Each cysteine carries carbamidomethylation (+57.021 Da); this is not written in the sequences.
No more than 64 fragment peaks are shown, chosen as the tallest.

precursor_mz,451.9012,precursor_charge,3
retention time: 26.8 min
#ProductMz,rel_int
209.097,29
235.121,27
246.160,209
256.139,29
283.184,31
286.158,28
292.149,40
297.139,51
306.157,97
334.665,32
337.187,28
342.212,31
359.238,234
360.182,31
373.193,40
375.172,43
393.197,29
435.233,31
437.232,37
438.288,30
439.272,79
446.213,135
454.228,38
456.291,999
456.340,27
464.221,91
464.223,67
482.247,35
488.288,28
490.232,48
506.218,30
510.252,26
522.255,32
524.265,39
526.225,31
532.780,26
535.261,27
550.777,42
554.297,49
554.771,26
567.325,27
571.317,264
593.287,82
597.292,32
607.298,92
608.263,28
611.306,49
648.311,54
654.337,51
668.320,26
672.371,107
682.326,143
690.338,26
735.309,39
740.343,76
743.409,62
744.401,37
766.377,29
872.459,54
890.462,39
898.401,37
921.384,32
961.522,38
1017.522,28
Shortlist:
  GTPHAFATDPLAR [secure]
PTMs: none | Elemental formula: C60H92N18O18 | Monoisotopic mass: 1352.6837 Da | Intensity explained: 59% | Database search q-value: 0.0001 | Source protein: DUF924 domain-containing protein (CCNA_02206, A0A0H3CA39) | Position in protein: 75-87 | Observed mass: 1352.682 Da
Ions assigned:
359.238	y3
456.291	y4
571.317	y5
672.371	y6
743.409	y7
890.462	y8
464.223	b5
682.326	b7
898.401	b9
554.771	b11++
342.212	y3-NH3
439.272	y4-NH3
554.297	y5-NH3
872.459	y8-H2O
437.232	y8-NH3++
375.172	b4-H2O
446.213	b5-H2O
593.287	b6-H2O
654.337	a7
306.157	PHA internal

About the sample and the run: Species of origin: Caulobacter vibrioides NA1000. Recorded for this sample: strain: NA1000; medium: PYE. The protease used was trypsin. What were the spectra measured on? timsTOF Pro.